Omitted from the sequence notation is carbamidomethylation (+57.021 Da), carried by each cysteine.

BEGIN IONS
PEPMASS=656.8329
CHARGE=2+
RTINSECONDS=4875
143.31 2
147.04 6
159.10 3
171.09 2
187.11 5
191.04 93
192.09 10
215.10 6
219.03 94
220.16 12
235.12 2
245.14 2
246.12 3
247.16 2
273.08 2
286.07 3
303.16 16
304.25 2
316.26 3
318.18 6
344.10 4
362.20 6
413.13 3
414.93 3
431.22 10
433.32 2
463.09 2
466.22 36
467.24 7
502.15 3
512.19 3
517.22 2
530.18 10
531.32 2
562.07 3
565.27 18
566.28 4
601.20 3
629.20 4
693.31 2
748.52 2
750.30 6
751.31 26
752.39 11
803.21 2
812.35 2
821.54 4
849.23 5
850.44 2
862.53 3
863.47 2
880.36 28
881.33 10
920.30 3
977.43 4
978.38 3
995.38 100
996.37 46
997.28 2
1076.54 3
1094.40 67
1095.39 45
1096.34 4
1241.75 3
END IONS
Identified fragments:
147.04 y1
246.12 y2
303.16 y3
466.22 y4
565.27 y5
751.31 y6
880.36 y7
995.38 y8
1094.40 y9
219.03 b2
318.18 b3
562.07 b5
286.07 y3-NH3
977.43 y8-H2O
1076.54 y9-H2O
191.04 a2
159.10 immonium W
467.24 y4 M+1
566.28 y5 M+1
752.39 y6 M+1
881.33 y7 M+1
996.37 y8 M+1
1095.39 y9 M+1
Peptide call: AFVDEWVYGVK
Estimated confidence: 0.99
Monoisotopic mass: 1311.6499 Da
Explained intensity: 80%
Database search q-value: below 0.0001
Organism: Filifactor alocis
Residues the ladder does not order: A1-F2

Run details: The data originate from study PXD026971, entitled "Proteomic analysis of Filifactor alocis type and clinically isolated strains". Sample species: Filifactor alocis. Sample conditions: material: cells; medium: fastidious anaerobe agar; time: 3 days; extract: tryptic digest (PreOmics iST). Proteolysis: trypsin. Recorded with HCD fragmentation (instrument: Orbitrap Fusion). Expect fragment mass errors of up to 0.5 m/z.